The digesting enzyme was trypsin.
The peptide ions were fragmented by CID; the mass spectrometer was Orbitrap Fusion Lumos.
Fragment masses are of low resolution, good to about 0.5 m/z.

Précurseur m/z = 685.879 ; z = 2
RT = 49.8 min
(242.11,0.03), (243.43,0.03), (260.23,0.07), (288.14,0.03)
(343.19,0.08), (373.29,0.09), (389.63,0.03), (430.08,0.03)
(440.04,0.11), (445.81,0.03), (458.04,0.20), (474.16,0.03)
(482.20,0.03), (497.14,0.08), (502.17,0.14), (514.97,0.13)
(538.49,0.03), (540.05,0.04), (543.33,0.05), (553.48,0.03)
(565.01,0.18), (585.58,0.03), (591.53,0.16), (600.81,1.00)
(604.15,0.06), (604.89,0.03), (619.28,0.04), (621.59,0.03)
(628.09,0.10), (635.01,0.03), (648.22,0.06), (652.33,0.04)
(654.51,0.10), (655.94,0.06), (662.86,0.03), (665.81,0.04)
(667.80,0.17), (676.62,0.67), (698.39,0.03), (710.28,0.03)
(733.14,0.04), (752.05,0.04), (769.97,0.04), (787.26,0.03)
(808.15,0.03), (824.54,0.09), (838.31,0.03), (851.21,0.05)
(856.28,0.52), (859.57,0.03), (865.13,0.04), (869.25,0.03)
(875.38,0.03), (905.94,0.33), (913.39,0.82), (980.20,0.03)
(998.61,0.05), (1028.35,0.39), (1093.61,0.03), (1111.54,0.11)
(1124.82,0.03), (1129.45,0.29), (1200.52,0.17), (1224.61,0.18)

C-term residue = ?
Lysine [K].

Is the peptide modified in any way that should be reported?
No modification to report.

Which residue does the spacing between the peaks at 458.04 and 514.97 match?
The spacing comes out at 56.93. That corresponds to glycine (G), residue mass 57.02.

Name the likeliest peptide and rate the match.
AVATDGPGTVEILK, high, 99%

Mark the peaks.
* 260.23 = y2
* 343.19 = b4
* 373.29 = y3
* 430.08 = a5
* 440.04 = b5-18
* 458.04 = b5
* 497.14 = b6-18
* 502.17 = y4
* 514.97 = b6
* 565.01 = y11^2
* 600.81 = y12^2
* 676.62 = p-18^2
* 838.31 = y8-18
* 851.21 = b10-18
* 856.28 = y8
* 869.25 = b10
* 913.39 = y9
* 980.20 = b11-18
* 1028.35 = y10
* 1111.54 = b12 or y11-18
* 1129.45 = y11
* 1200.52 = y12
* 1224.61 = b13

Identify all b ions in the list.
b4, b5, b6, b10 and b13.

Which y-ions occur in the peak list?
y2, y3, y4, y8, y9, y10, y11 and y12.

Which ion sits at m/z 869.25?
m/z 869.25 is assigned as b10, that is, the first 10 residues (AVATDGPGTV), charge 1+.